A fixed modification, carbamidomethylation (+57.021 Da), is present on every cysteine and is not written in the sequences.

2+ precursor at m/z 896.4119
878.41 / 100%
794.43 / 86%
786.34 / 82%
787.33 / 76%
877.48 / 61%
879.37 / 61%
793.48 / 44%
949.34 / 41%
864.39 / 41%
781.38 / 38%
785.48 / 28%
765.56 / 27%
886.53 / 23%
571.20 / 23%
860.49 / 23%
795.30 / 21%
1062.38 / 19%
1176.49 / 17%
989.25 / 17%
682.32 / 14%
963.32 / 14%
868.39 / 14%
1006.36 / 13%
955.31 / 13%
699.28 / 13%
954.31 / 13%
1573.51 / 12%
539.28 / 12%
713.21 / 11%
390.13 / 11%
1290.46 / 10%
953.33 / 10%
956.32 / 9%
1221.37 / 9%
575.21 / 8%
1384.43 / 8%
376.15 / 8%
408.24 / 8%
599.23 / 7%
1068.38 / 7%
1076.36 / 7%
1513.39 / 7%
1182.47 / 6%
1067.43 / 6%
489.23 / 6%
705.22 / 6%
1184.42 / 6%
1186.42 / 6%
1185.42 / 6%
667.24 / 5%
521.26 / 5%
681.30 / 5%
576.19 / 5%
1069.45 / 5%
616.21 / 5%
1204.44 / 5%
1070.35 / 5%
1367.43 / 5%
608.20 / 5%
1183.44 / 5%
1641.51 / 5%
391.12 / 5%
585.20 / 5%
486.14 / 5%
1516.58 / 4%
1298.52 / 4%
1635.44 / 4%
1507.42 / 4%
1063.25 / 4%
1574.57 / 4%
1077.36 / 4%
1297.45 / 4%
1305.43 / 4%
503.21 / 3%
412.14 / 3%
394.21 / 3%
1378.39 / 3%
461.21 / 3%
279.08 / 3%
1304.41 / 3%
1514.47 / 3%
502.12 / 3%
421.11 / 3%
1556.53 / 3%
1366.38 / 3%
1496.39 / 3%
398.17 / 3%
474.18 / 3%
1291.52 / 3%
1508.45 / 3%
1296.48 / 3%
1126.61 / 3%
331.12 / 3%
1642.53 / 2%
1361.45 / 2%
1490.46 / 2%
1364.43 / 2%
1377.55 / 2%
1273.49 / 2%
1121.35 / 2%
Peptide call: AM[Oxidation]GPENNLYSQYEQK[Label:2H(4)] (99%)
Mods: oxidation on M2 and a SILAC label on K15 | Chemical formula: C76H110[2H]4N20O28S | Share of listed intensity explained: 29% | Protein match: Interferon-induced GTP-binding protein Mx2 (MX2, P20592) | Order not shown by the fragments: A1-M2, P4-E5
Fragment annotation:
279.08,y2
408.24,y3
571.20,y4
699.28,y5
786.34,y6
949.34,y7
1062.38,y8
1176.49,y9
1290.46,y10
1516.58,y12
1573.51,y13
502.12,b5
616.21,b6
1006.36,b9
1221.37,b11
1384.43,b12
1641.51,b14
390.13,y3-H2O
681.30,y5-H2O
682.32,y5-NH3
1273.49,y10-NH3
599.23,b6-NH3
713.21,b7-NH3
989.25,b9-NH3
1076.36,b10-NH3
1204.44,b11-NH3
1367.43,b12-NH3
474.18,a5
1063.25,y8 M+1
1077.36,b10-NH3 M+1
1291.52,y10 M+1
1574.57,y13 M+1
1642.53,b14 M+1

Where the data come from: Sample source (organism): Homo sapiens. Sample details: strain: 293T; material: cell lysate; extract: streptavidin affinity purification. The sample was digested using trypsin. MS instrument: LTQ Orbitrap Velos. Low-resolution MS/MS; allow 0.5 m/z on fragment masses.